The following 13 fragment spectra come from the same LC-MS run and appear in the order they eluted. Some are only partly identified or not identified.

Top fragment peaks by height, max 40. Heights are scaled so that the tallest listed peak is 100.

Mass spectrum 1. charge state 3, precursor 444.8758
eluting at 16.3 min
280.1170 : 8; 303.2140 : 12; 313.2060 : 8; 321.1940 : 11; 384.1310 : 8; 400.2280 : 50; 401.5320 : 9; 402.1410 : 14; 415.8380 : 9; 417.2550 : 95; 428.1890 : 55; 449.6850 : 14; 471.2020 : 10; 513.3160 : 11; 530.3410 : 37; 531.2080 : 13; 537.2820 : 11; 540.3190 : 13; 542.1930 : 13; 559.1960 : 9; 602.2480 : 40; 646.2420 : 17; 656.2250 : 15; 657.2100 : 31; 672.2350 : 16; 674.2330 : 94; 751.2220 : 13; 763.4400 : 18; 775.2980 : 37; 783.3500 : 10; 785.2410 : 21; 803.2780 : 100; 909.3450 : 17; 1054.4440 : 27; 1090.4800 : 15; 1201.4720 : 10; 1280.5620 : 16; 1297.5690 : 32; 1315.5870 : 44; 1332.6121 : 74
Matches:
1) NKYEDEINKR + an aluminium ion in place of three protons (+23.958 Da) (site open), probability 90%
Ion assignments: {"y2": 303.2140, "y3": 417.2550, "y4": 530.3410, "y8": 1090.4800, "b5": 674.2330, "b6": 803.2780, "b6^2+": 402.1410, "y3-17": 400.2280, "y4-17": 513.3160, "y5-18^2+": 321.1940, "b5-18": 656.2250, "b5-17": 657.2100, "b7-18^2+": 449.6850, "a5": 646.2420, "p": 1332.6121}

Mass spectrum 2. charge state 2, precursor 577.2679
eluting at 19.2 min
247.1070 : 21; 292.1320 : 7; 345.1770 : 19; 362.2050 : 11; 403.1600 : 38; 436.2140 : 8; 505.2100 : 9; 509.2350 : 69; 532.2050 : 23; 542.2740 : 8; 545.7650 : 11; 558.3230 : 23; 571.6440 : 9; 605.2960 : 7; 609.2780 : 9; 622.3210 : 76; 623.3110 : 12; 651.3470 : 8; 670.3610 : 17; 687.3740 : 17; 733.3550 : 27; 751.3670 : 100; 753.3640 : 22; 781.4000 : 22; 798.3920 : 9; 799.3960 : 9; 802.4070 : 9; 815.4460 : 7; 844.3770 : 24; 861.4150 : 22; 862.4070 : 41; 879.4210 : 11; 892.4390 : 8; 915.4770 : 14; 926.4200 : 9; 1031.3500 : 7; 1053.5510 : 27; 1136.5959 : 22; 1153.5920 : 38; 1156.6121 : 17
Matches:
1) [-18.0106]-EYQELM[+15.9949]NTK, probability 75%
2) something else, probability 25%
Ion assignments: {"y3": 362.2050, "y4": 509.2350, "y5": 622.3210, "y6": 751.3670, "y7": 879.4210, "b3": 403.1600, "b4": 532.2050, "y3-17": 345.1770, "y5-64": 558.3230, "y5-17": 605.2960, "y6-18": 733.3550, "y7-18": 861.4150, "y7-17": 862.4070, "a2": 247.1070}

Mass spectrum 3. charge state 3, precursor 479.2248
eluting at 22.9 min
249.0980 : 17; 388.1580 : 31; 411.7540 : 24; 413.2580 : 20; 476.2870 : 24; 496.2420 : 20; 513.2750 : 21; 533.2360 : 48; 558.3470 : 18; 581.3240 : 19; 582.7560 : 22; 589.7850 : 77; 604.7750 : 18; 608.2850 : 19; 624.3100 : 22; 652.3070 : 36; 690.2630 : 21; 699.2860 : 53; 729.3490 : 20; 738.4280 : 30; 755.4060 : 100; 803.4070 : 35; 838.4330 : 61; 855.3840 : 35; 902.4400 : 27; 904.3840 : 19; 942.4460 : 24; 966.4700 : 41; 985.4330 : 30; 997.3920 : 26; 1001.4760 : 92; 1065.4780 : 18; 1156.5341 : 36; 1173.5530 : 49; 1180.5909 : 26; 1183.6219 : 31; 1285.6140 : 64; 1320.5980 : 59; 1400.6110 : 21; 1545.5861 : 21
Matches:
1) EQIM[+31.9898]M[+15.9949]LEHTQK, probability 90%
Monoisotopic mass: 1434.6483 Da; Bonds covered: 5 of 10; Protein: Guanylate-binding protein 6 (GBP6, Q6ZN66); Residues the ladder does not order: E1-Q2, L6-E7, H8-K11
Ion assignments: {"y4": 513.2750, "y6": 755.4060, "y7": 902.4400, "y8": 1065.4780, "y8^2+": 533.2360, "y9^2+": 589.7850, "y4-17": 496.2420, "y5-18": 624.3100, "y8-64": 1001.4760}

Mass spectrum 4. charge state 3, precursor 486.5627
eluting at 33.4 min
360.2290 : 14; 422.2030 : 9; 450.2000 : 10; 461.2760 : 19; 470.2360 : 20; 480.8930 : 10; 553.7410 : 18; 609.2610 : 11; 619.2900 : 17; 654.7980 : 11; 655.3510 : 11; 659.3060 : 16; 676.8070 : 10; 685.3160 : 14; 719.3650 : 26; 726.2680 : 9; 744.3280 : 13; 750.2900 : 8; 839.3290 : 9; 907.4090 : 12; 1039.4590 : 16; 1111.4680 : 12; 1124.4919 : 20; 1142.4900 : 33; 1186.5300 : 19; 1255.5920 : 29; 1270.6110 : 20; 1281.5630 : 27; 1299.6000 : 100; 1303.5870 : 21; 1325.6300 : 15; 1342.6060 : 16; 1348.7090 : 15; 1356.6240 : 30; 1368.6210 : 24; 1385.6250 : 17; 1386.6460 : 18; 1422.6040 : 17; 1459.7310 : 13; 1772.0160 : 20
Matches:
1) ASLENSLEETKGR and an aluminium ion in place of three protons (+23.958 Da), position not fixed by the fragments, probability 90%
Ion assignments: {"y3": 360.2290, "y4": 461.2760, "y6": 719.3650, "y10": 1186.5300, "y11": 1299.6000, "y12": 1386.6460, "y12-18": 1368.6210, "y12-17^2+": 685.3160, "p-17^3+": 480.8930}

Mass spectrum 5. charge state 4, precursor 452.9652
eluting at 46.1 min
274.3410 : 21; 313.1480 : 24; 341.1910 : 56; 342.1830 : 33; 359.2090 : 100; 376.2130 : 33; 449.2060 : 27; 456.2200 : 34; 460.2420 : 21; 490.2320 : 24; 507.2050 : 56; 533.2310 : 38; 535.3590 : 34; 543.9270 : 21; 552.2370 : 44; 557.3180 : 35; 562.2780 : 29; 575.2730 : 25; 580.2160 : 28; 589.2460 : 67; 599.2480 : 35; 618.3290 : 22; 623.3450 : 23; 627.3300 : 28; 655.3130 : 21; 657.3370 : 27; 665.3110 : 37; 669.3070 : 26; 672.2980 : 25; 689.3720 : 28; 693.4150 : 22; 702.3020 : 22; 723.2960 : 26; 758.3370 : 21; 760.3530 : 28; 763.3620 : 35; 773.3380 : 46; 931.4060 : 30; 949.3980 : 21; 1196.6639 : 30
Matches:
1) SGKYD[-18.0106]LDFKSPDDPSR, probability 20%
2) S[-18.0106]GKYDLDFKSPDDPSR, probability 15%
3) something else, probability 65%
Same sequence; the site is what is uncertain.
Ion assignments (top candidate): {"y3": 359.2090, "y5": 589.2460, "y7": 773.3380, "b5": 533.2310, "b10^2+": 562.2780, "y3-18": 341.1910, "y3-17": 342.1830, "y4-18": 456.2200, "y13-17^2+": 760.3530}

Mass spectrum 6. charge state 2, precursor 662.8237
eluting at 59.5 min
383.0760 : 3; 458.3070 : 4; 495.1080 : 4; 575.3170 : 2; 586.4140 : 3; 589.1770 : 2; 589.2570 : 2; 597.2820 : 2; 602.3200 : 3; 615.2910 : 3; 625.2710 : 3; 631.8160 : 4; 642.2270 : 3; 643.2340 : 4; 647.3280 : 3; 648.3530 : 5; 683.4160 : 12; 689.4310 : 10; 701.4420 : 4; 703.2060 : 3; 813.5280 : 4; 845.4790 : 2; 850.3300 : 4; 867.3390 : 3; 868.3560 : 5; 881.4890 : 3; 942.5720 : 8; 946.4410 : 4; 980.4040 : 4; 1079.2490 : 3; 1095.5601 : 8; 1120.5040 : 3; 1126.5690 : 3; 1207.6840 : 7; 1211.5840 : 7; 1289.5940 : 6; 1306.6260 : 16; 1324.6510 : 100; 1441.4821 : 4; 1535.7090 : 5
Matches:
1) NDEELNKLLGR + an aluminium ion in place of three protons (+23.958 Da) (site open), probability 90%
Ion assignments: {"y4": 458.3070, "y7": 813.5280, "y8": 942.5720, "y9": 1095.5601, "b3": 383.0760, "b7": 867.3390, "y6-17": 683.4160}

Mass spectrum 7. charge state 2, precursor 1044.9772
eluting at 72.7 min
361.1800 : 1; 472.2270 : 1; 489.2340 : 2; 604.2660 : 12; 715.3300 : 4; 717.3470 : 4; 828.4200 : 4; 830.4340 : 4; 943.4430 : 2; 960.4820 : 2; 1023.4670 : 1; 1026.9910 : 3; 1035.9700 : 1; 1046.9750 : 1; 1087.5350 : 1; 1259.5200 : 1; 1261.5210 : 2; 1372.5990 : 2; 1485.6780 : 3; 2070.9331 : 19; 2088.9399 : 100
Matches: unknown

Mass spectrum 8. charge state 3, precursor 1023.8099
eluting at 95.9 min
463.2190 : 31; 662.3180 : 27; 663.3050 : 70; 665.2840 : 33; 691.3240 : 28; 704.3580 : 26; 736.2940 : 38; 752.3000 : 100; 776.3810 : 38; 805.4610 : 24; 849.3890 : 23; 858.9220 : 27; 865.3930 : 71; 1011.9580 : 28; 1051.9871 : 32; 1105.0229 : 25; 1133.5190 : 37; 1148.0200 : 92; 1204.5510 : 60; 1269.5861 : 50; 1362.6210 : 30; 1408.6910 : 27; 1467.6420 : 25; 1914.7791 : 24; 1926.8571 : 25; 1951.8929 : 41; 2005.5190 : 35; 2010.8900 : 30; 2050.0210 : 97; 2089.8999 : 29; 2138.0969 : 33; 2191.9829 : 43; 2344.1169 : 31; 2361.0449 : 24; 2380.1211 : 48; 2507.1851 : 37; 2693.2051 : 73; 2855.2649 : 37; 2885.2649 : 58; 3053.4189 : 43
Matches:
1) VLYDAELSQ[+0.9840]MQTHVSDTSVVLSM[+15.9949]DNNR, probability 35%
2) VLYDAELSQM[+15.9949]Q[+0.9840]THVSDTSVVLSMDNNR, probability 10%
3) VLYDAELSQ[+0.9840]M[+15.9949]QTHVSDTSVVLSMDNNR, probability 10%
4) something else, probability 45%
Same sequence; the site is what is uncertain.
Ion assignments (top candidate): {"y6": 752.3000, "y7": 865.3930, "y20^2+": 1133.5190, "b6": 691.3240, "y21-18": 2361.0449, "b12-18": 1362.6210}

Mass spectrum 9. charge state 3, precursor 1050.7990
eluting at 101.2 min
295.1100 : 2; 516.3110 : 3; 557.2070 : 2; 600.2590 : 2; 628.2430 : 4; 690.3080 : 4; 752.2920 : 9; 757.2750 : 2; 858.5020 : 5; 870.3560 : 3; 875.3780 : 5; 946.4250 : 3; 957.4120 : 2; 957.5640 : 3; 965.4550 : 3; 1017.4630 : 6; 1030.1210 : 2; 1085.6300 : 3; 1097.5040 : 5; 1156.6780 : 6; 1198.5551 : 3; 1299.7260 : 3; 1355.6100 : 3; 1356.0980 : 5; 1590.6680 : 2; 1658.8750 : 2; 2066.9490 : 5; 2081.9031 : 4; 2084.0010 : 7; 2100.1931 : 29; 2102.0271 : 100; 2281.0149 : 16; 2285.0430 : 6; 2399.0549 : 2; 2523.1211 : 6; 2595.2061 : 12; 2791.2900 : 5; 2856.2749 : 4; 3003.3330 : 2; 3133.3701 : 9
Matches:
1) M[+15.9949]FFDAELSQMQTHVSDTSVVLSM[+31.9898]DNNR, probability 20%
2) M[+15.9949]FFDAELSQM[+31.9898]QTHVSDTSVVLSMDNNR, probability 15%
3) something else, probability 65%
Same sequence; the site is what is uncertain.
Ion assignments (top candidate): {"y19^2+": 1097.5040, "y20": 2281.0149, "y22": 2523.1211, "y25": 2856.2749, "y26": 3003.3330, "b2": 295.1100, "b4": 557.2070, "b5": 628.2430, "b6": 757.2750, "b7": 870.3560, "b8": 957.4120}

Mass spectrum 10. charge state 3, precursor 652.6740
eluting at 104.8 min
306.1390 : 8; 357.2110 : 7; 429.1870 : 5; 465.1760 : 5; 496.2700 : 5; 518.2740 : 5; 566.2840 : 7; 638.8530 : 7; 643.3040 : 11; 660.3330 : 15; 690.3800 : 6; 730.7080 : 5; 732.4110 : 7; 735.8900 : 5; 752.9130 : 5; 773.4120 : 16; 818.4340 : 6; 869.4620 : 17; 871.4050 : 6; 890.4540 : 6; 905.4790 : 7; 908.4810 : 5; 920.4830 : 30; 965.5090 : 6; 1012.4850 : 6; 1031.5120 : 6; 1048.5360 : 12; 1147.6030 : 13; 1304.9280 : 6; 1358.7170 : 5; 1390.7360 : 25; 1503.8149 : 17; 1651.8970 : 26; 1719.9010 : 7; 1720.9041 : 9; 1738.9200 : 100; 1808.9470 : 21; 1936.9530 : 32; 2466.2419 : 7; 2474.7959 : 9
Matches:
1) FASFIDKVQFLE[+14.0157]QQNK, probability 80%
2) something else, probability 20%
Ion assignments: {"y5": 660.3330, "y6": 773.4120, "y7": 920.4830, "y8": 1048.5360, "y9": 1147.6030, "y11": 1390.7360, "y12": 1503.8149, "y14^2+": 869.4620, "y15": 1808.9470, "b3": 306.1390, "b8": 908.4810, "b15^2+": 905.4790, "y5-17": 643.3040, "y8-17": 1031.5120, "y14-18": 1719.9010, "y14-17": 1720.9041, "IDK internal": 357.2110}

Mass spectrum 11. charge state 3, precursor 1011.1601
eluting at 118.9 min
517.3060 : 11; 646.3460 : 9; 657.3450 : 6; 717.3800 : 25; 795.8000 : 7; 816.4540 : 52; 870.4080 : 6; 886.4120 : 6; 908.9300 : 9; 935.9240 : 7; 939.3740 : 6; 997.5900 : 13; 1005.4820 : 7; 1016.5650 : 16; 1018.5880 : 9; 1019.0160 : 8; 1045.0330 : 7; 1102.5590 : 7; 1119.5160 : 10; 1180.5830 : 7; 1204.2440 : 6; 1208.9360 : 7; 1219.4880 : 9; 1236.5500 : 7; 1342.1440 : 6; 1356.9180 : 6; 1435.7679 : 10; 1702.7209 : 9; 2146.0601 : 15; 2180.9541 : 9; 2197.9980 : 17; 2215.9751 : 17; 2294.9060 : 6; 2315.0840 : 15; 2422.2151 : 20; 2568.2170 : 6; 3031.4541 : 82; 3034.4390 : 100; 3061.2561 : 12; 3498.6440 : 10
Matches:
1) EYGM[+15.9949]IYLGKDTN[+0.9840]GENIAESLVAEGLATR, probability 60%
2) EYGM[+15.9949]IYLGKDTNGEN[+0.9840]IAESLVAEGLATR, probability 20%
3) something else, probability 20%
Same sequence; the site is what is uncertain.
Protein: Staphylococcal nuclease domain-containing protein 1 (SND1, Q7KZF4)
Ion assignments (top candidate): {"y5": 517.3060, "y6": 646.3460, "y7": 717.3800, "y8": 816.4540, "y10": 1016.5650, "y20^2+": 1045.0330, "y21": 2146.0601, "y23": 2422.2151, "b7": 886.4120, "b15": 1702.7209, "b20": 2215.9751, "b21": 2315.0840, "b20-18": 2197.9980, "p-17^3+": 1005.4820, "p": 3031.4541}

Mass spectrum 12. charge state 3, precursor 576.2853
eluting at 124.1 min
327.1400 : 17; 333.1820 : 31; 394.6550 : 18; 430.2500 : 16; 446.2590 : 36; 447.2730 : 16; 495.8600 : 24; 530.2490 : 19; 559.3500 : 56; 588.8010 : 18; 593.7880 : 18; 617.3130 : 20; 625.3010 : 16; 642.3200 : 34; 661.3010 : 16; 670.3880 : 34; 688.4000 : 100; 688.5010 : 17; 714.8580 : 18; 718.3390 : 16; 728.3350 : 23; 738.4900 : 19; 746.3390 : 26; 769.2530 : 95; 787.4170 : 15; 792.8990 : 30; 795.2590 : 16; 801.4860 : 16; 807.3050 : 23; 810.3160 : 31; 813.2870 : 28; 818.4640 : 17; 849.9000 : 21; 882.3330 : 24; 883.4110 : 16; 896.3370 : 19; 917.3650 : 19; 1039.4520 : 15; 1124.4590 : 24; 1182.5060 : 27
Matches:
1) GLGTDEDTLIEILASR and an aluminium ion in place of three protons (+23.958 Da), position not fixed by the fragments, probability 40%
2) something else, probability 60%
Ion assignments: {"y3": 333.1820, "y5": 559.3500, "y6": 688.4000, "y7": 801.4860, "y11^2+": 642.3200, "b8": 813.2870, "b10": 1039.4520, "y6-18": 670.3880, "b8-18": 795.2590}

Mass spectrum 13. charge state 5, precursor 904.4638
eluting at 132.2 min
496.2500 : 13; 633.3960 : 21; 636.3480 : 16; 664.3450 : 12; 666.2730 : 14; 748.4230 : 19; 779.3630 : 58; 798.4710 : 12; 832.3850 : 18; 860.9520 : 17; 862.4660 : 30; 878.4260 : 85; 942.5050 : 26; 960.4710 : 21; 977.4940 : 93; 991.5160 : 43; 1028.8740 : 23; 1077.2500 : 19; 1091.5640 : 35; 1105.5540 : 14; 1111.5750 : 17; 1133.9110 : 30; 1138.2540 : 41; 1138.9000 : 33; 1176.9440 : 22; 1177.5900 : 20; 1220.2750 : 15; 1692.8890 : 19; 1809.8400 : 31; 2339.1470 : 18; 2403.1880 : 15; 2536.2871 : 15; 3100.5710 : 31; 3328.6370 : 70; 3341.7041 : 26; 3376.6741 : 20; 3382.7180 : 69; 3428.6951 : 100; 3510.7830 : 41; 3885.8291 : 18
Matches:
1) LGEHNIDVLEGNEQFINAAKIITHPNFNGNTLDNDIMLIK[+43.0058], probability 25%
2) LGEHNIDVLEGNEQFINAAK[+43.0058]IITHPNFNGNTLDNDIMLIK, probability 10%
3) something else, probability 65%
Same sequence; the site is what is uncertain.
Ion assignments (top candidate): {"y29": 3341.7041, "b6": 664.3450, "b7": 779.3630, "b8": 878.4260, "b9": 991.5160, "b11": 1177.5900, "y31-17": 3510.7830, "a6": 636.3480}

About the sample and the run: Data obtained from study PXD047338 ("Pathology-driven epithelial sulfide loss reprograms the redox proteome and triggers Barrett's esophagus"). The sample under study is from Homo sapiens. The study examines protein persulfidation and total proteome changes in esophageal epithelium across healthy squamous, reflux-exposed (GERD) and metaplastic (Barrett's esophagus) tissue from patients. Experimental models altering hydrogen sulfide levels are also used. Sample conditions: material: esophageal biopsy. The digesting enzyme was trypsin. MS used: timsTOF Pro 2.